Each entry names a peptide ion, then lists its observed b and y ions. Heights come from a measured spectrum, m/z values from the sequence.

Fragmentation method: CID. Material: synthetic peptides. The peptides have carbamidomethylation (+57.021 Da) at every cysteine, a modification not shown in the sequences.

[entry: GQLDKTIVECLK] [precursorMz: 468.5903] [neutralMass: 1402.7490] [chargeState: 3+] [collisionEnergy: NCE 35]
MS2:
#1 609.842 <1000> (y(10)++)
#2 648.339 <520> (y(5))
#3 324.673 <250> (y(5)++)
#4 549.270 <230> (y(4))
#5 553.300 <230> (y(9)++)
#6 378.716 <200> (b(7)++)
#7 186.087 <140> (b(2))
#8 420.228 <130> (y(3))
#9 756.425 <100> (b(7))
#10 428.250 <90> (b(8)++)
#11 643.341 <70> (b(6))
#12 414.198 <60> (b(4))
#13 299.171 <40> (b(3))
#14 381.215 <40> (y(6)++)
#15 629.329 <30> (b(11)++)
#16 542.293 <20> (b(5))
#17 572.787 <20> (b(10)++)
#18 322.174 <10> (b(6)++)
#19 492.772 <10> (b(9)++)
#20 495.786 <10> (y(8)++)
#21 761.423 <10> (y(6))

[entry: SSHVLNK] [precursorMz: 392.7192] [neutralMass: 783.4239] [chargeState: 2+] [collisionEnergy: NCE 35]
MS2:
#1 305.687 <1000> (y(5)++)
#2 374.240 <290> (y(3))
#3 473.308 <220> (y(4))
#4 610.367 <130> (y(5))
#5 349.203 <110> (y(6)++)
#6 524.283 <110> (b(5))
#7 312.130 <100> (b(3))
#8 411.199 <100> (b(4))
#9 147.113 <80> (y(1))
#10 638.326 <80> (b(6))
#11 261.156 <70> (y(2))
#12 175.071 <30> (b(2))
#13 237.158 <30> (y(4)++)

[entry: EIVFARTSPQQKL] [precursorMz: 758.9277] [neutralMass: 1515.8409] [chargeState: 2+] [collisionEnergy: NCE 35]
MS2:
#1 904.489 <1000> (b(8))
#2 1257.659 <720> (b(11))
#3 1129.600 <540> (b(10))
#4 613.367 <500> (y(5))
#5 637.864 <490> (y(11)++)
#6 694.406 <320> (y(12)++)
#7 588.330 <300> (y(10)++)
#8 1175.653 <250> (y(10))
#9 1028.585 <240> (y(9))
#10 716.409 <220> (b(6))
#11 693.380 <210> (b(12)++)
#12 629.333 <190> (b(11)++)
#13 817.457 <170> (b(7))
#14 700.399 <150> (y(6))
#15 957.548 <140> (y(8))
#16 1274.722 <120> (y(11))
#17 243.134 <100> (b(2))
#18 260.197 <100> (y(2))
#19 801.446 <90> (y(7))
#20 342.202 <80> (b(3))
#21 514.796 <60> (y(9)++)
#22 388.255 <50> (y(3))
#23 401.227 <40> (y(7)++)
#24 516.314 <40> (y(4))
#25 565.304 <40> (b(10)++)
#26 452.748 <30> (b(8)++)
#27 1001.541 <30> (b(9))
#28 489.271 <20> (b(4))
#29 560.308 <20> (b(5))

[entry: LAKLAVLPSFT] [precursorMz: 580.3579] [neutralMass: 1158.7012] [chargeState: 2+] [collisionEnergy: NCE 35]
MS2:
#1 709.497 <1000> (b(7))
#2 451.219 <880> (y(4))
#3 564.303 <860> (y(5))
#4 596.413 <800> (b(6))
#5 497.345 <160> (b(5))
#6 523.816 <160> (y(10)++)
#7 520.829 <130> (b(10)++)
#8 847.492 <100> (y(8))
#9 663.371 <80> (y(6))
#10 975.587 <60> (y(9))
#11 267.134 <50> (y(2))
#12 313.223 <50> (b(3))
#13 734.408 <50> (y(7))
#14 893.582 <50> (b(9))
#15 426.307 <30> (b(4))
#16 447.295 <30> (b(9)++)
#17 1040.650 <30> (b(10))
#18 185.128 <20> (b(2))
#19 403.779 <20> (b(8)++)
#20 488.297 <20> (y(9)++)
#21 806.550 <20> (b(8))
#22 249.176 <10> (b(5)++)
#23 354.166 <10> (y(3))
#24 1046.625 <10> (y(10))

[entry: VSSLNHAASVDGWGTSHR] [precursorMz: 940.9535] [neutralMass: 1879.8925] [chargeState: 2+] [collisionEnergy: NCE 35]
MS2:
#1 800.380 <1000> (y(7))
#2 1081.527 <620> (b(11))
#3 1172.544 <530> (y(11))
#4 1243.581 <420> (y(12))
#5 1101.507 <400> (y(10))
#6 915.407 <290> (y(8))
#7 709.363 <220> (b(7))
#8 780.400 <180> (b(8))
#9 1380.640 <150> (y(13))
#10 557.279 <130> (y(5))
#11 638.326 <130> (b(6))
#12 1014.475 <130> (y(9))
#13 691.328 <120> (b(14)++)
#14 847.903 <120> (y(16)++)
#15 1324.628 <120> (b(13))
#16 747.845 <90> (y(14)++)
#17 966.500 <70> (b(10))
#18 1706.788 <70> (b(17))
#19 867.432 <60> (b(9))
#20 891.419 <60> (y(17)++)
#21 1381.650 <60> (b(14))
#22 804.387 <50> (y(15)++)
#23 1494.683 <50> (y(14))
#24 743.358 <40> (y(6))
#25 399.210 <30> (y(3))
#26 1138.549 <30> (b(12))
#27 500.258 <20> (y(4))
#28 1482.697 <20> (b(15))
#29 1569.729 <10> (b(16))

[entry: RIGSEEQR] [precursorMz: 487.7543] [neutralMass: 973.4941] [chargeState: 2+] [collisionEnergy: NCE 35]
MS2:
#1 672.331 <1000> (b(6))
#2 303.178 <940> (y(2))
#3 543.289 <230> (b(5))
#4 409.704 <160> (y(7)++)
#5 800.390 <160> (b(7))
#6 432.220 <150> (y(3))
#7 818.400 <140> (y(7))
#8 175.119 <100> (y(1))
#9 414.246 <100> (b(4))
#10 705.316 <100> (y(6))
#11 400.698 <40> (b(7)++)
#12 648.295 <30> (y(5))
#13 270.192 <20> (b(2))
#14 327.214 <20> (b(3))
#15 561.263 <10> (y(4))

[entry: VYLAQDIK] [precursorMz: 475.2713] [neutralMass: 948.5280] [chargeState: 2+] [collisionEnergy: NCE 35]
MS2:
#1 687.404 <1000> (y(6))
#2 263.139 <350> (b(2))
#3 574.320 <320> (y(5))
#4 376.223 <120> (b(3))
#5 575.319 <90> (b(5))
#6 690.346 <80> (b(6))
#7 260.197 <70> (y(2))
#8 375.224 <70> (y(3))
#9 503.282 <60> (y(4))
#10 850.467 <60> (y(7))
#11 425.737 <30> (y(7)++)
#12 447.260 <30> (b(4))
#13 344.205 <20> (y(6)++)
#14 803.430 <20> (b(7))

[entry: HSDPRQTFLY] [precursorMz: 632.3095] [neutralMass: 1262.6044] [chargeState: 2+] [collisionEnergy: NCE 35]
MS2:
#1 924.494 <1000> (y(7))
#2 541.773 <690> (b(9)++)
#3 340.125 <450> (b(3))
#4 485.230 <140> (b(8)++)
#5 225.098 <80> (b(2))
#6 1126.553 <70> (y(9))
#7 1039.521 <60> (y(8))
#8 969.454 <50> (b(8))
#9 295.165 <30> (y(2))
#10 1082.538 <30> (b(9))
#11 442.234 <20> (y(3))
#12 543.281 <20> (y(4))
#13 462.751 <10> (y(7)++)
#14 822.385 <10> (b(7))

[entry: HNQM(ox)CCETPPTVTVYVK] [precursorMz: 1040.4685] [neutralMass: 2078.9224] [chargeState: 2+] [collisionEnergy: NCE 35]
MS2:
#1 1003.582 <1000> (y(9))
#2 1077.355 <490> (b(8))
#3 609.361 <220> (y(5))
#4 976.307 <220> (b(7))
#5 1104.630 <220> (y(10))
#6 1471.576 <160> (b(12))
#7 1671.692 <140> (b(14))
#8 917.881 <130> (b(15)++)
#9 906.529 <110> (y(8))
#10 409.245 <100> (y(3))
#11 777.371 <90> (y(13)++)
#12 971.939 <90> (y(16)++)
#13 1233.672 <80> (y(11))
#14 1393.703 <80> (y(12))
#15 1834.756 <80> (b(15))
#16 1553.734 <70> (y(13))
#17 967.416 <60> (b(16)++)
#18 1828.828 <60> (y(15))
#19 708.429 <50> (y(6))
#20 786.816 <50> (b(13)++)
#21 836.350 <50> (b(14)++)
#22 1372.508 <50> (b(11))
#23 1700.769 <50> (y(14))
#24 508.313 <40> (y(4))
#25 527.203 <40> (b(4))
#26 686.758 <40> (b(11)++)
#27 809.477 <40> (y(7))
#28 914.918 <40> (y(15)++)
#29 1572.624 <40> (b(13))
#30 847.264 <30> (b(6))
#31 687.234 <20> (b(5))
#32 850.888 <20> (y(14)++)
#33 1174.407 <20> (b(9))
#34 1933.824 <20> (b(16))
#35 636.234 <10> (b(10)++)

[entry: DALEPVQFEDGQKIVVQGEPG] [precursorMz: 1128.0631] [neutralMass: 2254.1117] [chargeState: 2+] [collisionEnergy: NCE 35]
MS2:
#1 1042.021 <1000> (b(19)++)
#2 1669.843 <250> (b(15))
#3 1768.912 <250> (b(16))
#4 948.989 <170> (b(17)++)
#5 913.968 <120> (y(17)++)
#6 977.499 <100> (b(18)++)
#7 884.959 <90> (b(16)++)
#8 1029.489 <90> (b(9))
#9 1329.596 <90> (b(12))
#10 1570.775 <90> (b(14))
#11 1035.031 <80> (y(19)++)
#12 926.531 <70> (y(9))
#13 487.215 <60> (y(5))
#14 586.283 <60> (y(6))
#15 835.425 <60> (b(15)++)
#16 900.446 <60> (b(8))
#17 978.489 <60> (y(18)++)
#18 1054.589 <60> (y(10))
#19 753.378 <50> (b(7))
#20 1144.516 <50> (b(10))
#21 1355.680 <50> (y(13))
#22 1502.749 <50> (y(14))
#23 625.319 <40> (b(6))
#24 1070.550 <40> (y(20)++)
#25 1090.547 <40> (b(20)++)
#26 1111.611 <40> (y(11))
#27 1226.638 <40> (y(12))
#28 1457.691 <40> (b(13))
#29 1896.970 <40> (b(17))
#30 429.198 <30> (b(4))
#31 1630.807 <30> (y(15))
#32 1826.928 <30> (y(17))
#33 685.352 <20> (y(7))
#34 729.349 <20> (b(13)++)
#35 785.891 <20> (b(14)++)
#36 798.436 <20> (y(8))
#37 1953.992 <20> (b(18))

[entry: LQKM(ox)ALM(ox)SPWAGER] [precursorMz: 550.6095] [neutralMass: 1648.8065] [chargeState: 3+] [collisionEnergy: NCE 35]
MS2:
#1 704.839 <1000> (y(12)++)
#2 715.352 <520> (y(6))
#3 358.180 <450> (y(6)++)
#4 802.384 <360> (y(7))
#5 432.220 <270> (y(4))
#6 531.755 <260> (y(9)++)
#7 618.299 <230> (y(5))
#8 361.183 <200> (y(3))
#9 468.238 <180> (b(8)++)
#10 424.722 <160> (b(7)++)
#11 242.150 <130> (b(2))
#12 645.323 <130> (b(11)++)
#13 935.469 <130> (b(8))
#14 768.869 <120> (y(13)++)
#15 701.401 <110> (b(6))
#16 401.696 <100> (y(7)++)
#17 475.213 <100> (y(8)++)
#18 949.420 <100> (y(8))
#19 517.280 <90> (b(4))
#20 848.437 <70> (b(7))
#21 351.204 <60> (b(6)++)
#22 588.317 <60> (b(5))
#23 609.804 <50> (b(10)++)
#24 738.355 <40> (b(13)++)
#25 175.119 <30> (y(1))
#26 640.792 <30> (y(11)++)
#27 673.833 <30> (b(12)++)
#28 185.626 <20> (b(3)++)
#29 304.162 <20> (y(2))
#30 309.653 <20> (y(5)++)
#31 370.245 <20> (b(3))
#32 567.274 <10> (y(10)++)

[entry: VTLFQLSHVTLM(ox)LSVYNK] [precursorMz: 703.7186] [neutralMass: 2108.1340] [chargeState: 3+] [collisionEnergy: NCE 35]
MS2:
#1 693.876 <1000> (b(12)++)
#2 955.016 <911> (y(16)++)
#3 793.934 <600> (b(14)++)
#4 610.320 <467> (y(5))
#5 523.287 <433> (y(4))
#6 898.474 <422> (y(15)++)
#7 750.418 <367> (b(13)++)
#8 424.219 <311> (y(3))
#9 982.021 <233> (b(17)++)
#10 870.439 <200> (y(7))
#11 824.940 <189> (y(14)++)
#12 1005.540 <167> (y(17)++)
#13 925.000 <156> (b(16)++)
#14 660.853 <144> (y(11)++)
#15 620.358 <133> (b(11)++)
#16 723.404 <133> (y(6))
#17 843.468 <133> (b(15)++)
#18 983.523 <133> (y(8))
#19 760.911 <122> (y(13)++)
#20 563.816 <111> (b(10)++)
#21 589.334 <89> (b(5))
#22 492.265 <78> (y(8)++)
#23 261.156 <67> (y(2))
#24 1084.571 <67> (y(9))
#25 1126.625 <67> (b(10))
#26 1239.710 <67> (b(11))
#27 435.723 <56> (y(7)++)
#28 592.323 <44> (y(10)++)
#29 789.451 <44> (b(7))
#30 926.509 <44> (b(8))
#31 1025.578 <44> (b(9))
#32 262.147 <22> (y(4)++)
#33 362.205 <22> (y(6)++)
#34 461.276 <22> (b(4))
#35 513.293 <22> (b(9)++)
#36 542.789 <22> (y(9)++)
#37 201.123 <11> (b(2))
#38 1183.639 <11> (y(10))
#39 1499.829 <11> (b(13))